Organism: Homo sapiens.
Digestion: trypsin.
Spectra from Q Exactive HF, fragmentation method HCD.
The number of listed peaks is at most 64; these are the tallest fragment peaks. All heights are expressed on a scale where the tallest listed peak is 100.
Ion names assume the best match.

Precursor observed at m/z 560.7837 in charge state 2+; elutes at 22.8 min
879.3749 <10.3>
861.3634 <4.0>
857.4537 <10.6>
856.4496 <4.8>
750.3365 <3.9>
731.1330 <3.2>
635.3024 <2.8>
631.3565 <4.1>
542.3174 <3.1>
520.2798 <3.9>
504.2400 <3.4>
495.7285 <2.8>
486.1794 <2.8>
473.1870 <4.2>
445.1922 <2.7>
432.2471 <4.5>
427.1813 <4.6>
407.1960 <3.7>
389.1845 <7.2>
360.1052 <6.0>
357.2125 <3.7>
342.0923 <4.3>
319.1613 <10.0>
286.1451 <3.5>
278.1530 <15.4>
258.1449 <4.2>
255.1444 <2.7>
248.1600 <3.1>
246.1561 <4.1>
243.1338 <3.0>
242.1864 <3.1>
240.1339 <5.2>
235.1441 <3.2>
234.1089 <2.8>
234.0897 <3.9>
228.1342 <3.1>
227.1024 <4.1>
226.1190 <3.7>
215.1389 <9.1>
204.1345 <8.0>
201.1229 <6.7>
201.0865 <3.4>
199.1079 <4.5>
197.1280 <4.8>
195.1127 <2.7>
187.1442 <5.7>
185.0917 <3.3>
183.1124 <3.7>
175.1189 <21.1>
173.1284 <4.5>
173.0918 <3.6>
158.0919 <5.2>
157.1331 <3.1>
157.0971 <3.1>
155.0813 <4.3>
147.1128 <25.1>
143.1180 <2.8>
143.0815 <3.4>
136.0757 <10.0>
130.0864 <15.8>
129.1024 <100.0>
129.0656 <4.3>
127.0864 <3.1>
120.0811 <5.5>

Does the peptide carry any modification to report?
None.

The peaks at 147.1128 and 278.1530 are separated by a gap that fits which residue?
The residue matching the gap of 131.0402 is methionine (M), residue mass 131.0405.

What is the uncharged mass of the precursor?
Mass (neutral) 1119.553 Da, computed as (m/z − 1.00728) × 2.

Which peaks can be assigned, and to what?
147.11 = y1 +K, 278.15 = y2 +M, 407.20 = y3 +E, 520.28 = y4 +I, 635.30 = y5 +D, 750.34 = y6 +D, 879.37 = y7 +E, 504.24 = y8(2+) +K, 242.19 = b2 +IK, 129.10 = y1-H2O, 130.09 = y1-NH3, 389.18 = y3-H2O, 861.36 = y7-H2O, 495.73 = y8-NH3(2+), 342.09 = internal EDD-H2O, 360.11 = internal EDD, 473.19 = internal EDDI

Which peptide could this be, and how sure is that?
IKEDDIEMK - 99%

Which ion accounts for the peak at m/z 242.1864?
Ion: b2. m/z: 242.1864. Corresponds to the first 2 residues (IK), charge 1+.

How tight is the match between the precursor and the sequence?
m/z calculated: 560.7814. Resulting error: +4.2 ppm.